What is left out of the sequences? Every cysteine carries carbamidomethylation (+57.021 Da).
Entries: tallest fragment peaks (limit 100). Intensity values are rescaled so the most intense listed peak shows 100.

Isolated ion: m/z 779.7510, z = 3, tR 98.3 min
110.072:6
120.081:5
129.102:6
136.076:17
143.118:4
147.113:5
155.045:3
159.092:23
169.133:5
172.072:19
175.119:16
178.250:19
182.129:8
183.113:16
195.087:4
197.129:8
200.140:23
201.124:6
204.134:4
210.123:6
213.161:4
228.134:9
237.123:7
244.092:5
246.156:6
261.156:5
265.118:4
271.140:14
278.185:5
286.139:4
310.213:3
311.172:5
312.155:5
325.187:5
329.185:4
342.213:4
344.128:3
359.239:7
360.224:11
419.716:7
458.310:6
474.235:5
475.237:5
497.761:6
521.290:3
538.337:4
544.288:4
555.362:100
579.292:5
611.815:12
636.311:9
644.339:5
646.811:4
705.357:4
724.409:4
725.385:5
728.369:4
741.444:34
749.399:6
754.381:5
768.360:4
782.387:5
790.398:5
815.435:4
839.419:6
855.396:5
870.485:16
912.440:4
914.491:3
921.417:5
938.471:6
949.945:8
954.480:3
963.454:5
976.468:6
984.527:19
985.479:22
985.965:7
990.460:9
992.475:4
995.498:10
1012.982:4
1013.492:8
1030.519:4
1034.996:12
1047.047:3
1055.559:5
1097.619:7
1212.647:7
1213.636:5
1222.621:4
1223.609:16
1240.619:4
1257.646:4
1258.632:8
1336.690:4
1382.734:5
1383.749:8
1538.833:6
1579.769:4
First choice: QVTYIGHGVGLDLNEWPVIAR
Confidence in the match: 99%
Could also be: none
Modified residues: none; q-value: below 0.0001; Neutral mass: 2336.231 Da
Identified fragments: 175.119 = y1 +R, 246.156 = y2 +A, 359.239 = y3 +I, 458.310 = y4 +V, 555.362 = y5 +P, 278.185 = y5^2+, 741.444 = y6 +W, 870.485 = y7 +E, 984.527 = y8 +N, 1097.619 = y9 +L, 1212.647 = y10 +D, 1382.734 = y12 +GL, 1538.833 = y14 +GV, 1055.559 = y19^2+, 228.134 = b2 +QV, 329.185 = b3 +T, 1240.619 = b12, 342.213 = y3-NH3, 538.337 = y5-NH3, 724.409 = y6-NH3, 914.491 = y17-H2O^2+, 1047.047 = y19-NH3^2+, 210.123 = b2-H2O, 311.172 = b3-H2O, 312.155 = b3-NH3, 474.235 = b4-H2O, 644.339 = b6-H2O, 782.387 = b7-NH3, 839.419 = b8-NH3, 419.716 = b8-H2O^2+, 938.471 = b9-NH3, 995.498 = b10-NH3, 497.761 = b10-H2O^2+, 1222.621 = b12-H2O, 1223.609 = b12-NH3, 611.815 = b12-H2O^2+, 1336.690 = b13-NH3, 725.385 = b14-H2O^2+, 1579.769 = b15-NH3, 790.398 = b15-NH3^2+, 200.140 = a2, 169.133 = int PV-CO, 183.113 = int VT-H2O, 195.087 = int GH, 197.129 = int PV, 201.124 = int VT, 213.161 = int VI, 237.123 = int TY-CO, 244.092 = int NE, 265.118 = int TY, 286.139 = int GLD, 310.213 = int PVI, 110.072 = H immonium, 136.076 = Y immonium, 159.092 = W immonium, 1383.749 = y12 isotope

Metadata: Derived from Moorella thermoacetica ATCC 39073. Recorded for this sample: strain: ATCC 39073. Digest: trypsin. Acquisition: HCD on Orbitrap Fusion Lumos.